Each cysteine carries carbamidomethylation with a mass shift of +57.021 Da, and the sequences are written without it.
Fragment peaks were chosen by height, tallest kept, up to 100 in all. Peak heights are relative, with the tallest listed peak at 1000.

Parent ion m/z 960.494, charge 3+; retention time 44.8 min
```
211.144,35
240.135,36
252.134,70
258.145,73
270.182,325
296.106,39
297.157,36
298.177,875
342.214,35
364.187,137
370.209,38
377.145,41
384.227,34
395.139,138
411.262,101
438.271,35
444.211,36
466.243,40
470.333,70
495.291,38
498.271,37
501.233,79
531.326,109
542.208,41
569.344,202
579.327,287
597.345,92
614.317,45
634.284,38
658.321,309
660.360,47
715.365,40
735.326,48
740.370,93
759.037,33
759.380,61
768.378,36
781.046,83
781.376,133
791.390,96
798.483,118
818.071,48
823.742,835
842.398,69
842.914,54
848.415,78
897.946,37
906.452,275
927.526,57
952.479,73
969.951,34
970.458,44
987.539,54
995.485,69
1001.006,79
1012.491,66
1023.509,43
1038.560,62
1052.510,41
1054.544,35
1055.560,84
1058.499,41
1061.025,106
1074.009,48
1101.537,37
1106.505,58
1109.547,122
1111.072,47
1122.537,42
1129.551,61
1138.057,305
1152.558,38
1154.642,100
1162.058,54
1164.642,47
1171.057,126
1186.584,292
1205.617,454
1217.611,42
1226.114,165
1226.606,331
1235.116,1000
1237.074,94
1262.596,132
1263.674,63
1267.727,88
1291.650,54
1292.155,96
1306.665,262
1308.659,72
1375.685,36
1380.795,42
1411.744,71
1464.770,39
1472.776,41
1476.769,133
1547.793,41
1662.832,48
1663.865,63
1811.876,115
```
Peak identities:
- internal LP, 211.144
- internal PPG, 252.134
- y2-H2O, 258.145
- a3, 270.182
- b3, 298.177
- b4, 411.262
- y4, 531.326
- y14-NH3(2+), 897.946
- y14(2+), 906.452
- y7, 952.479
- y16(2+), 1012.491
- y8, 1023.509
- y17-NH3(2+), 1052.510
- y17(2+), 1061.025
- y18(2+), 1109.547
- y19-NH3(2+), 1129.551
- y19(2+), 1138.057
- y20(2+), 1186.584
- y21-H2O(2+), 1226.114
- y21-NH3(2+), 1226.606
- y21(2+), 1235.116
- y22(2+), 1291.650
- y22(2+) iso1, 1292.155
Candidate sequences:
- [Acetyl]-AALLPPGPPPDERDFIQAYEEVREK (confidence 99%)
Mods: acetylation on the N-terminus
Molecular formula: C130H199N33O41
Share of listed intensity explained: 41%
Cleavages seen: 11 of 24
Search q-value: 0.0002
Source protein: Plectin (PLEC, A0A8D0TKH2)
Protein positions: 2-26
Species: Sus scrofa
Observed mass: 2878.460 Da

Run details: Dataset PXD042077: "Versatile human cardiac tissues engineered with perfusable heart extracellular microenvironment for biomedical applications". The sample comes from Sus scrofa domesticus. Conditions of this sample: material: decellularized heart extracellular matrix hydrogel. Protein digestion was performed with trypsin. The instrument in this experiment was Q Exactive HF; ions were fragmented by HCD.